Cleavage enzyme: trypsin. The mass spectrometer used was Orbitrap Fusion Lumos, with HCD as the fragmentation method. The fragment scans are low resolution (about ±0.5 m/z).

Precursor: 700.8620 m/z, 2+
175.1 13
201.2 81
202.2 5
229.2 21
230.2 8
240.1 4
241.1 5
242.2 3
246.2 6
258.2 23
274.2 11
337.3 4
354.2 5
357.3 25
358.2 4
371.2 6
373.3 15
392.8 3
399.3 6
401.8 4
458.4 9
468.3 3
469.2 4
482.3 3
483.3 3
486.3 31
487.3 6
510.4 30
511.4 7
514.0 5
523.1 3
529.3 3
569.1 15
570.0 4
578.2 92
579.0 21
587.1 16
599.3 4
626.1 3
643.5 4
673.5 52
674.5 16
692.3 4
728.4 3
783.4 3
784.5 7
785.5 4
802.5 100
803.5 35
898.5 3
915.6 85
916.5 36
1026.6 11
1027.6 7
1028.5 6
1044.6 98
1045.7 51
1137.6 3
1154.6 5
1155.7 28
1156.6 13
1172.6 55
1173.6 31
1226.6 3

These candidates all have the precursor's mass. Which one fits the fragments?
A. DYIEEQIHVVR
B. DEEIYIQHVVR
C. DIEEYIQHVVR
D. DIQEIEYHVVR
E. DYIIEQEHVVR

The answer is D, DIQEIEYHVVR. Matched b and y ions: 7 for A, 12 for B, 12 for C, 22 for D and 7 for E.

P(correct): 0.99
Peak labels:
| m/z | ion |
|---|---|
| 175.1 | y1 |
| 201.2 | a2 |
| 229.2 | b2 |
| 274.2 | y2 |
| 337.3 | y5^2 |
| 357.3 | b3 |
| 358.2 | b3 isotope |
| 373.3 | y3 |
| 401.8 | y6^2 |
| 458.4 | y7^2 or a4 |
| 468.3 | b4-H2O |
| 469.2 | b4-NH3 |
| 486.3 | b4 |
| 487.3 | b4 isotope |
| 510.4 | y4 |
| 511.4 | y4 isotope |
| 523.1 | y8^2 |
| 587.1 | y9^2 |
| 599.3 | b5 |
| 643.5 | y10^2 |
| 673.5 | y5 |
| 674.5 | y5 isotope |
| 728.4 | b6 |
| 784.5 | y6-H2O |
| 802.5 | y6 |
| 803.5 | y6 isotope |
| 898.5 | y7-NH3 |
| 915.6 | y7 |
| 916.5 | y7 isotope |
| 1026.6 | y8-H2O |
| 1028.5 | b8 |
| 1044.6 | y8 |
| 1045.7 | y8 isotope |
| 1154.6 | y9-H2O |
| 1155.7 | y9-NH3 |
| 1156.6 | y9-NH3 isotope |
| 1172.6 | y9 |
| 1173.6 | y9 isotope |
| 1226.6 | b10 |